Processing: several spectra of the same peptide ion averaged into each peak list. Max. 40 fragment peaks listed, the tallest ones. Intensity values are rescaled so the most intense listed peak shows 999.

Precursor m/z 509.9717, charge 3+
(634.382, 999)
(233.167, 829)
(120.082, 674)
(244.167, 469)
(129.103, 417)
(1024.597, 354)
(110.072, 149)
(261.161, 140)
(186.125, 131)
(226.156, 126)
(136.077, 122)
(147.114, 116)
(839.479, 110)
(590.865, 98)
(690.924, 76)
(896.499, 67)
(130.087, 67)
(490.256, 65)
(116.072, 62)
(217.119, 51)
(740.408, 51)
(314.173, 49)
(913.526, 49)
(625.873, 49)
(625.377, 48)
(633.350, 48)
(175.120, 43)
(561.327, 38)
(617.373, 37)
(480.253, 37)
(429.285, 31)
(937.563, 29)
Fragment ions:
Imm-F	120.082
y1-H2O+	129.103
y1-NH3+	130.087
y1+	147.114
internal GK	186.125
y2-H2O+	226.156
a2+	233.167
y2+	244.167
b2+	261.161
y4+	429.285
y12++	590.865
y13-H2O++	625.377
y13-NH3++	625.873
y13++	634.382
y14++	690.924
Interpretation: FISGATRAPVVGKPK, probability 90%
Mods: none; Molecular formula: C70H118N20O18; Monoisotopic mass: 1526.8933 Da; Cleavages seen: 6 of 14; Order not shown by the fragments: G4-V11, G12-K13

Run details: The biological material was derived from Escherichia coli. Fragmentation = HCD.